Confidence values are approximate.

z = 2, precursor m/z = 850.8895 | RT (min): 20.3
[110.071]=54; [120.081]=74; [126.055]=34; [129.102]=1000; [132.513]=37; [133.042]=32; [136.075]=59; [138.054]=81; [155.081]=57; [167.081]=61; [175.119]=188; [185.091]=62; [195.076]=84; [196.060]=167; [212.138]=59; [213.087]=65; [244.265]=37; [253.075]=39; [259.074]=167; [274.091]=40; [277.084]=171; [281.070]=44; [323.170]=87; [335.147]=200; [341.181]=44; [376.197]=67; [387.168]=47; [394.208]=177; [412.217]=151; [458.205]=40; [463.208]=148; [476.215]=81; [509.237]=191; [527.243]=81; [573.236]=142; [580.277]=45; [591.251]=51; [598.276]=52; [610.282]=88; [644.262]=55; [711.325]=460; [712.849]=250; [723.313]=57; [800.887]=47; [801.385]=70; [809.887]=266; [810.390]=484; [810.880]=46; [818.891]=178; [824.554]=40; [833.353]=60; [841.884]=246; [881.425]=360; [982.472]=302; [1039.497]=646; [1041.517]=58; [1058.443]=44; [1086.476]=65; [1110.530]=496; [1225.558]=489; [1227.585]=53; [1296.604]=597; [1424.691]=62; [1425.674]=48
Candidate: EM[+15.9949]KADAGTAVTFQC[+57.0215]R
Certainty: confident
Modified residues: oxidation on M2 and carbamidomethylation on C14
Precursor mass error: -0.8 ppm
Share of listed intensity explained: 65%
Bonds covered: 13 of 14
Source protein: Cartilage intermediate layer protein 2 (CILP2, Q8IUL8)
Organism: Homo sapiens
Precursor neutral mass: 1699.764 Da
Residues whose order the peaks leave open: E1-M2
Assignments:
immonium F	120.081
immonium C(cam)	133.042
y1	175.119
b2-CH4SO	213.087
b2-H2O	259.074
b2	277.084
y2	335.147
b3-CH4SO	341.181
b3-H2O	387.168
b4-CH4SO	412.217
b4-H2O	458.205
y3	463.208
b4	476.215
b5-CH4SO	527.243
b5-H2O	573.236
b5	591.251
y4	610.282
b6-H2O	644.262
y5	711.325
y13 2+	712.849
y6	810.390
parent-CH4SO 2+	818.891
parent-H2O 2+	841.884
y7	881.425
y8	982.472
y9	1039.497
y10	1110.530
y11	1225.558
y12	1296.604
y13	1424.691

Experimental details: The biological material was derived from Homo sapiens. Experimental condition: material: urine; clinical group: healthy; extract: protein fraction (ultrafiltration retentate, digested); fraction: fraction 6; method: LC-MS/MS, Q Exactive. Precursor fragmentation: HCD.